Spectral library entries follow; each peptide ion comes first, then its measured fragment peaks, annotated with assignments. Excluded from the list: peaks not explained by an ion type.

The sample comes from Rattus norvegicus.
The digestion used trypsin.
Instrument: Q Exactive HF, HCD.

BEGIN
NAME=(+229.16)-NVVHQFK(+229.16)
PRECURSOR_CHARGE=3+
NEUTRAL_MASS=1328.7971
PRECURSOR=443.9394
mass & Abund & assignment \\
110.072 & 100 & H immonium \\
230.171 & 65 & cleaved tag \\
376.276 & 61 & y1+ \\
542.351 & 61 & b3+ \\
523.345 & 40 & y2+ \\
651.407 & 22 & y3+ \\
120.081 & 18 & F immonium \\
679.411 & 15 & b4+ \\
634.377 & 14 & y3-NH3+ \\
415.288 & 13 & a2+ \\
344.216 & 12 & b1+ \\
101.071 & 11 & Q immonium \\
340.209 & 9 & b4++ \\
438.267 & 8 & p-NH3+++ \\
394.736 & 8 & y4++ \\
404.237 & 7 & b5++ \\
END
Probability correct: 0.90

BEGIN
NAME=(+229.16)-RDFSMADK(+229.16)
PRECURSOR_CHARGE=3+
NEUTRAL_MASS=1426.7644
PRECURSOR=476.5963
mass & Abund & assignment \\
376.276 & 100 & y1+ \\
230.171 & 97 & cleaved tag \\
562.342 & 60 & y3+ \\
491.305 & 47 & y2+ \\
526.756 & 40 & b7++ \\
251.153 & 39 & b2++ \\
104.053 & 32 & M immonium \\
718.373 & 31 & b4-NH3+ \\
693.374 & 23 & y4+ \\
120.081 & 16 & F immonium \\
631.343 & 14 & b3-NH3+ \\
484.272 & 14 & b2-NH3+ \\
368.202 & 11 & b4++ \\
470.594 & 11 & p-H2O+++ \\
433.722 & 11 & b5++ \\
469.244 & 9 & b6++ \\
849.413 & 8 & b5-NH3+ \\
455.246 & 8 & y6-H2O++ \\
927.477 & 7 & y6+ \\
501.297 & 6 & b2+ \\
780.420 & 6 & y5+ \\
112.087 & 5 & R-NH3 immonium \\
324.687 & 5 & b3++ \\
359.200 & 5 & b4-H2O++ \\
193.639 & 5 & b1++ \\
1052.495 & 5 & b7+ \\
735.399 & 4 & b4+ \\
359.692 & 4 & b4-NH3++ \\
END
Probability correct: 0.99